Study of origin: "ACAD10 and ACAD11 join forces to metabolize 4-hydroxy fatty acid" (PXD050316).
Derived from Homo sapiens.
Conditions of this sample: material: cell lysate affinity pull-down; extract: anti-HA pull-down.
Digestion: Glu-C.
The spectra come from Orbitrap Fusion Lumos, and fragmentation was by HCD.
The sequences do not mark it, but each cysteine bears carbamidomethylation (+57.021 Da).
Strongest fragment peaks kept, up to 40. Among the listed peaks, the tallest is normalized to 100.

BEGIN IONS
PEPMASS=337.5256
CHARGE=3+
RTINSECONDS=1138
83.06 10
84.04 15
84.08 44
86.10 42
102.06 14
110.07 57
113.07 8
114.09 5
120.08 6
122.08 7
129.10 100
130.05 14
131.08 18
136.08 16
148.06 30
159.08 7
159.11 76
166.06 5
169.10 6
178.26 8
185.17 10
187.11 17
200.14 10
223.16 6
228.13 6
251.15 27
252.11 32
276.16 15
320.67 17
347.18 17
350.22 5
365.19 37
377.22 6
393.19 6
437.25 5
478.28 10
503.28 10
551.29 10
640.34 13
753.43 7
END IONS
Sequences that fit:
#1 ASVLHNLKE [99%]
Calculated mass: 1009.5556 Da | Precursor error: -0.7 ppm | Matched intensity: 49% | Protein match: Myosin-9 (MYH9, P35579) | Position in protein: 95-103 | Species: Homo sapiens
Fragment annotation: {"y1 +E": 148.06, "y2 +K": 276.16, "y4 +NL": 503.28, "y5 +H": 640.34, "y5^2": 320.67, "y6 +L": 753.43, "y6^2": 377.22, "b2 +AS": 159.08, "y1-18": 130.05, "a2": 131.08, "int VLH": 350.22, "int LHN": 365.19, "int SVLH": 437.25, "int LHNL": 478.28, "immonium E-18": 84.04, "immonium K-17": 84.08, "immonium L/I": 86.10, "immonium E": 102.06, "immonium H": 110.07}